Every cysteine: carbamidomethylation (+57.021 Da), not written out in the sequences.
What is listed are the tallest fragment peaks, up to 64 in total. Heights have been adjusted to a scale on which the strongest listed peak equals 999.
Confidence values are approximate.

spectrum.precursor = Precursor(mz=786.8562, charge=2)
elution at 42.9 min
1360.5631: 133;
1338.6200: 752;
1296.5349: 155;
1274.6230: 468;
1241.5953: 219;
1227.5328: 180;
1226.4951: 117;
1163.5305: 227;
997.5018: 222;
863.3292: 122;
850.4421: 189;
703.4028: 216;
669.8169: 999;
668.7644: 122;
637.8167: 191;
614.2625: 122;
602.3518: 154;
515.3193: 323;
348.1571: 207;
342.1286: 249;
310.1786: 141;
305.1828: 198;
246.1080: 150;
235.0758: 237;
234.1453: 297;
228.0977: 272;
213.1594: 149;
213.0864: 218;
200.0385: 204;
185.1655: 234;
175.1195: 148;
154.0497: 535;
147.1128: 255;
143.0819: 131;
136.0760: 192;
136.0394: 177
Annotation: 147.11 -> y1+, 234.15 -> y2+, 305.18 -> y3+, 515.32 -> y5+, 602.35 -> y6+, 703.40 -> y7+, 850.44 -> y8+, 997.50 -> y9+, 1338.62 -> y12+, 669.82 -> y12++, 235.08 -> b2+, 1274.62 -> y12-CH4SO+, 637.82 -> y12-CH4SO++, 213.09 -> internal PD, 342.13 -> internal PDE
Peptide: SM(+15.99)PDEFM(+15.99)TSPLASK
Assignment confidence: almost certain, 99%
Also possible: nothing close
Modified residues: oxidation on M2 and oxidation on M7
Theoretical neutral mass: 1571.6847 Da
Backbone bonds with an ion: 9 of 13
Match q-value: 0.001

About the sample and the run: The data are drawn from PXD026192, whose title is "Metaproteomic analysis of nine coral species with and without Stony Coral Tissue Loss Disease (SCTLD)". Coral skeleton with tissue was lysed in 5% SDS by brushing and tip sonication, then reduced (DTT), alkylated (CAA) and trypsin-digested on micro S-traps; label-free bottom-up LC-MS/MS on an Orbitrap Fusion Lumos. Experimental condition: organism: Diploria labyrinthiformis; material: coral nubbin (tissue with skeleton). Digest: trypsin. The spectra were recorded on Orbitrap Fusion Lumos.